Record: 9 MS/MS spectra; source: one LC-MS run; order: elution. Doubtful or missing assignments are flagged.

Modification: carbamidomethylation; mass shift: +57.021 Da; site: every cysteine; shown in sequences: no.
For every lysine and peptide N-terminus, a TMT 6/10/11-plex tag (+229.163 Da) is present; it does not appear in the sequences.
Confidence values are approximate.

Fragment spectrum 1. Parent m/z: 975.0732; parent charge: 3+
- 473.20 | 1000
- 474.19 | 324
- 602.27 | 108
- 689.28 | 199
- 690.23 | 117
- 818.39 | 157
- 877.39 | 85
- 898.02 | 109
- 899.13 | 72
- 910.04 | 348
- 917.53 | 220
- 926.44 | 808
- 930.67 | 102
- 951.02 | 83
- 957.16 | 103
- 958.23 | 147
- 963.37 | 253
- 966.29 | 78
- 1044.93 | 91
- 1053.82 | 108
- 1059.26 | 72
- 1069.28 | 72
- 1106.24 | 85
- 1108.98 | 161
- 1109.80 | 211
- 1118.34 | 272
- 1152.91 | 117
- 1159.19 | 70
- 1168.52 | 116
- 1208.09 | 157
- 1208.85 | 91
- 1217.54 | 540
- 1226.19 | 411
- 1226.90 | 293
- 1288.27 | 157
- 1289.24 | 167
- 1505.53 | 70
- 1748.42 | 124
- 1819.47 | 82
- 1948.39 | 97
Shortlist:
  NES[+79.9663]EECTEDTDQAEGTESEPK | weak
  NESEECTEDTDQAEGTES[+79.9663]EPK | very weak
The site of the modification is ambiguous.
Fragment annotation, assuming the first: y2 or b2 473.20; y19(2+) or b19(2+) 1226.19; b13(2+) 910.04; b17(2+) 1118.34; y4 689.28; b17-18(2+) 1108.98; y5 or y13(2+) 818.39; b8 1288.27; y4 M+1 690.23; b18-18(2+) or b18-17(2+) 1152.91; b5 898.02; b16(2+) 1053.82; y3 602.27; b5 M+1 899.13; b7 1159.19

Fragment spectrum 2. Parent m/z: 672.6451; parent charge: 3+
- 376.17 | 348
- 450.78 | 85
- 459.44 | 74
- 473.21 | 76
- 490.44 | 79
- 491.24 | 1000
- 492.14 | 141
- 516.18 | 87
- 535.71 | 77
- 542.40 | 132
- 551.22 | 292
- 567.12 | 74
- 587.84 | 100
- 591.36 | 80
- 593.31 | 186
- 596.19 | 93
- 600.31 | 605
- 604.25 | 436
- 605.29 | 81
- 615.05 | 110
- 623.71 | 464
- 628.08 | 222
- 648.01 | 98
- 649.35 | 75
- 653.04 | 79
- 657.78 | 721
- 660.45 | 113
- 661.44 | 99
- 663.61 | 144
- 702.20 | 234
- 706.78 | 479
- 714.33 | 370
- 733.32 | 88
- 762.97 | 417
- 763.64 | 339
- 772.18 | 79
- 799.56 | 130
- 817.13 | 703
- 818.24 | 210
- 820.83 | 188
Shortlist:
  TGQGEDPS[+79.9663]SDELDK | weak
  TGQGEDPSS[+79.9663]DELDK | weak
The site of the modification is ambiguous.
Species: Mus musculus
Fragment annotation, assuming the first: y2 491.24; y9(2+) or b11-98(2+) 657.78; b6 817.13; y8(2+) 600.31; b11(2+) 706.78; y3 604.25; b12(2+) 762.97; b12-98(2+) 714.33; y1 376.17; y8-98(2+) 551.22; b5 702.20; b6 M+1 818.24; b13(2+) 820.83; b10-98(2+) 593.31; y4 733.32; b3 516.18; y3 M+1 605.29; y8-18(2+) 591.36; b13-98(2+) 772.18; b9-98(2+) 535.71; y2-18 473.21

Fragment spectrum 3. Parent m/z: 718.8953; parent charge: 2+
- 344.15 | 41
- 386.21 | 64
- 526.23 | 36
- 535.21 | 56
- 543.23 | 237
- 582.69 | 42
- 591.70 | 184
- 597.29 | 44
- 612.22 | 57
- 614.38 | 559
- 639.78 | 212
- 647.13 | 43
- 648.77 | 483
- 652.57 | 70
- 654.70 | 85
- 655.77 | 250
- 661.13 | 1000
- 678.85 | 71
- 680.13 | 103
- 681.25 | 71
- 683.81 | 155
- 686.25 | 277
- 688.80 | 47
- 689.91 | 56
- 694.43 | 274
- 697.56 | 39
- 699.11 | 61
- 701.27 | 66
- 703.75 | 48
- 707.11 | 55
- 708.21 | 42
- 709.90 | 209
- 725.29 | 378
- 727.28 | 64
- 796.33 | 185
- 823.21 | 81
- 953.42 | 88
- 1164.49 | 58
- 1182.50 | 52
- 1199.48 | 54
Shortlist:
  RIDIS[+79.9663]PSALR | strong
Formula: C56[13C]4H107N17[15N]O20P
Calculated monoisotopic mass: 1435.7751 Da
Backbone bonds with an ion: 4 of 9
Species: Mus musculus
Fragment annotation: b3 614.38; y7-98 725.29; y5 543.23; precursor-18(2+) 709.90; b5-98 796.33; y9-98 953.42; y7 823.21; b4 727.28; b1 386.21; b9-98 1164.49; y6-98 612.22; b3-17 597.29; b9-98(2+) 582.69

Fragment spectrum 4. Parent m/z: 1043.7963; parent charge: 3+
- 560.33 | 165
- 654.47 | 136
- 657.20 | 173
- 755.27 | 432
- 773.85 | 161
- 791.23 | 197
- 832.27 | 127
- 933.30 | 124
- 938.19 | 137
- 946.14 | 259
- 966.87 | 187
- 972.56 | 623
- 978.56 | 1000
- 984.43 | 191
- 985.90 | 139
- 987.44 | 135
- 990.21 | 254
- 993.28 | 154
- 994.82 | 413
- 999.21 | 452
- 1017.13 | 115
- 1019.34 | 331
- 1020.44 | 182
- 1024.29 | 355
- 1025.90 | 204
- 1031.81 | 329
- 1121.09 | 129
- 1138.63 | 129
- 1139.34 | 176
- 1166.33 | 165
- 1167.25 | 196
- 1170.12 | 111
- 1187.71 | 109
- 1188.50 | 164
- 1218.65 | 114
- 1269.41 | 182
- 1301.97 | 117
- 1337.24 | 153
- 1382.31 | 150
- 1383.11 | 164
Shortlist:
  RS[+79.9663]SDPALTGLSTSVS[+79.9663]DNNFSSEEPSR | very weak
  RS[+79.9663]SDPALTGLSTS[+79.9663]VSDNNFSSEEPSR | very weak
  RSS[+79.9663]DPALTGLSTSVS[+79.9663]DNNFSSEEPSR | very weak
  RSS[+79.9663]DPALTGLSTS[+79.9663]VSDNNFSSEEPSR | very weak
The site of the modification is ambiguous.
Fragment annotation, assuming the first: b4 755.27; b7-17 1019.34; y7 791.23; b7-17 M+1 1020.44; y21(2+) or y22-98(2+) 1139.34; b4-98 657.20; y10 1166.33; y22(2+) 1188.50; b23-98(2+) 1337.24; y8 938.19; b10(2+) 654.47; b19-98(2+) 1121.09; b16-98(2+) 933.30; b19(2+) 1170.12

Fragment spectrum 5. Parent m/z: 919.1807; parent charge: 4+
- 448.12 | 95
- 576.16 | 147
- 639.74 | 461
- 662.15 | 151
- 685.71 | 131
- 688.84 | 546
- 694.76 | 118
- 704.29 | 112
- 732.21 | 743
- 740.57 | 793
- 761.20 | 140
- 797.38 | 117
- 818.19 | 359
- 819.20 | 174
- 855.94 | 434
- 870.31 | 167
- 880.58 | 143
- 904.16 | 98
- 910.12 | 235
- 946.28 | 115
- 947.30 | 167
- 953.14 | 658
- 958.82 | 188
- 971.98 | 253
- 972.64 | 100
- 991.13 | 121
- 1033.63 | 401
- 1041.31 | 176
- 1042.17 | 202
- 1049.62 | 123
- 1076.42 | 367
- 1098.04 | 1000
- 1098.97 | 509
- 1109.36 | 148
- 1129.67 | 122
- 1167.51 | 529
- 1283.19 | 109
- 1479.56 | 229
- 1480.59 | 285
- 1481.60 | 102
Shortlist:
  RKDSSEDEFSAGS[+79.9663]FLPSGEYQGGQQCLR | moderate
  RKDSSEDEFS[+79.9663]AGSFLPSGEYQGGQQCLR | very weak
  RKDSS[+79.9663]EDEFSAGSFLPSGEYQGGQQCLR | very weak
  RKDS[+79.9663]SEDEFSAGSFLPSGEYQGGQQCLR | very weak
The site of the modification is ambiguous.
Species: Mus musculus
Fragment annotation, assuming the first: b15(2+) 1098.04; y13(2+) 740.57; b16-98(3+) or b15(3+) 732.21; b27(3+) 1167.51; b11(2+) or b19(3+) 855.94; b24(3+) 1033.63; b25(3+) 1076.42; y7 818.19; b22(3+) 971.98; b20(3+) 910.12; y13 1479.56; b14(2+) 1041.31; y7 M+1 819.20; y15(2+) 870.31; b14-98(3+) 662.15; y9 1109.36; y4 576.16; y6 761.20; b26(3+) 1129.67; y8 946.28; y5 704.29; b19(2+) 1283.19; y3 448.12

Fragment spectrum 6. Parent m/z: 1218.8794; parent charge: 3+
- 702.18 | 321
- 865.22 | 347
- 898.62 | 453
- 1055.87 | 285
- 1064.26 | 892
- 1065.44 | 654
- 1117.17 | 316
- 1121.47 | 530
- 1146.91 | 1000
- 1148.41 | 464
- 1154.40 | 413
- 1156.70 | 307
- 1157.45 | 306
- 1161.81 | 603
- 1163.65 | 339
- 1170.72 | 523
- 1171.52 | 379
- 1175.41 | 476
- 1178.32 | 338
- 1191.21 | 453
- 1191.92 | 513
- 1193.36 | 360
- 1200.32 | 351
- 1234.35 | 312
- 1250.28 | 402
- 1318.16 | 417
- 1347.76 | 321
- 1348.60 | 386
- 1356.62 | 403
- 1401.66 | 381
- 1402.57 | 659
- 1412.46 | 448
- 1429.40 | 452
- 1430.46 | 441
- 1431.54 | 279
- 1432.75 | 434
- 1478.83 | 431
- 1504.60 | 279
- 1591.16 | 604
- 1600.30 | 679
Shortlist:
  NLNNSNLFSPVNHDSEDLAS[+79.9663]PSEYPENGER | weak
  NLNNSNLFSPVNHDSEDLASPS[+79.9663]EYPENGER | very weak
The site of the modification is ambiguous.
Fragment annotation, assuming the first: b17(2+) 1064.26; b14(2+) 898.62

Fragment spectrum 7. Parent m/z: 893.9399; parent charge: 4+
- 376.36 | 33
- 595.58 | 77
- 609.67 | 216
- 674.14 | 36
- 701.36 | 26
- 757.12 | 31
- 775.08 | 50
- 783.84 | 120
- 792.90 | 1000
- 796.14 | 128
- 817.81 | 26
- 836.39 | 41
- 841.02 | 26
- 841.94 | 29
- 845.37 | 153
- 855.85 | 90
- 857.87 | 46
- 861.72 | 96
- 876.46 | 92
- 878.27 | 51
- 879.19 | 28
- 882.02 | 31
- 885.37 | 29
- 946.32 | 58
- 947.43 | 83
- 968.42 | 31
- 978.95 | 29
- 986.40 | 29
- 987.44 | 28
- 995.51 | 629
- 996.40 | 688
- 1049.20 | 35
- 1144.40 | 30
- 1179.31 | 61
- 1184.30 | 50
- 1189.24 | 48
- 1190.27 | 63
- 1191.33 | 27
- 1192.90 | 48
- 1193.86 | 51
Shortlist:
  TPASSSETARPSNS[+79.9663]PPLPPSLPLTGTAEEESR | moderate
  T[+79.9663]PASSSETARPSNSPPLPPSLPLTGTAEEESR | very weak
The site of the modification is ambiguous.
Fragment annotation, assuming the first: b14-98(2+) or y15(2+) 792.90; y28(3+) 996.40; b17(2+) 995.51; b10(2+) 609.67; y24(3+) 861.72; y24-18(3+) 855.85; y8 878.27; y8 M+1 879.19; b12(2+) 701.36

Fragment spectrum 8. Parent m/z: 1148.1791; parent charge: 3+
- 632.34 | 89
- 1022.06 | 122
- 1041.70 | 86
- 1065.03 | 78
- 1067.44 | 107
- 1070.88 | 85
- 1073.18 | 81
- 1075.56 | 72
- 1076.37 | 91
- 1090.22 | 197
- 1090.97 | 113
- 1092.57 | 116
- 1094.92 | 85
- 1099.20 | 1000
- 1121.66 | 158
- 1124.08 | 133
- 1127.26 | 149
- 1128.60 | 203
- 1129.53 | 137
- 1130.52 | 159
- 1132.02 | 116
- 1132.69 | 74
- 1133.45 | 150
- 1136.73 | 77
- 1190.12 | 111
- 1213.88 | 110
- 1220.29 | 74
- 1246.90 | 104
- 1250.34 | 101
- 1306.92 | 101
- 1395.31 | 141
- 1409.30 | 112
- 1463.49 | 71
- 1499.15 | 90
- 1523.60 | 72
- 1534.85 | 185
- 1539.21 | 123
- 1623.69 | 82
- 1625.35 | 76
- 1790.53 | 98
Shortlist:
  NDSM[+15.9949]YGIS[+79.9663]NLDAAIEGASDDM[+15.9949]TVVDAASLR | very weak
  NDS[+79.9663]M[+15.9949]YGISNLDAAIEGASDDM[+15.9949]TVVDAASLR | very weak
  NDSM[+15.9949]Y[+79.9663]GISNLDAAIEGASDDM[+15.9949]TVVDAASLR | very weak
The site of the modification is ambiguous.
Fragment annotation, assuming the first: b27(2+) 1534.85; b22(2+) 1306.92; b19-98(2+) 1076.37; b26(2+) 1499.15; y6 632.34; y15 1523.60; b25(2+) 1463.49

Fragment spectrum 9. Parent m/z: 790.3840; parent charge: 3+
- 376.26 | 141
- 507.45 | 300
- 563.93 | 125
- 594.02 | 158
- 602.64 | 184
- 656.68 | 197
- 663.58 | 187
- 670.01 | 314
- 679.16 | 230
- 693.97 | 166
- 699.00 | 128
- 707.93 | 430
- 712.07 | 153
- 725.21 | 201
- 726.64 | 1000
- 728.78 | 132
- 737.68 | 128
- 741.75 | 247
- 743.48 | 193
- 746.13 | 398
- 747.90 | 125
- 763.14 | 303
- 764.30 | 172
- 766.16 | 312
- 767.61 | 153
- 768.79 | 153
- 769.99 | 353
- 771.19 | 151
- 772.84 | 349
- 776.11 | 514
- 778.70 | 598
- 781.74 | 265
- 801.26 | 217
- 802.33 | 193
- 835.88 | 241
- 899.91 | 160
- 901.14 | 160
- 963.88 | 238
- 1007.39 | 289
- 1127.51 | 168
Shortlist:
  TIDIEPDIETLLSQQS[+79.9663]GNS | very weak
  TIDIEPDIET[+79.9663]LLSQQSGNS | very weak
  TIDIEPDIETLLS[+79.9663]QQSGNS | very weak
The site of the modification is ambiguous.
Fragment annotation, assuming the first: b11-18(2+) 726.64; b10-18(2+) 670.01; b7(2+) or y9(2+) 507.45; b13(2+) 835.88; b15(2+) 963.88; b10(2+) 679.16; b14(2+) 899.91

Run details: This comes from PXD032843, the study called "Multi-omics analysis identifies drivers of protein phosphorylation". Sample from Mus musculus. Experimental condition: strain: Collaborative Cross strains (mixed in multiplex); material: liver; treatment: fasted 6 hours; extract: Fe-NTA phosphopeptide enrichment; multiplexed samples: male and female mice of 58 Collaborative Cross strains plus pooled reference. The peptides result from digestion with trypsin. The technique used to fragment the peptides was CID. Fragment tolerance: 0.5 m/z.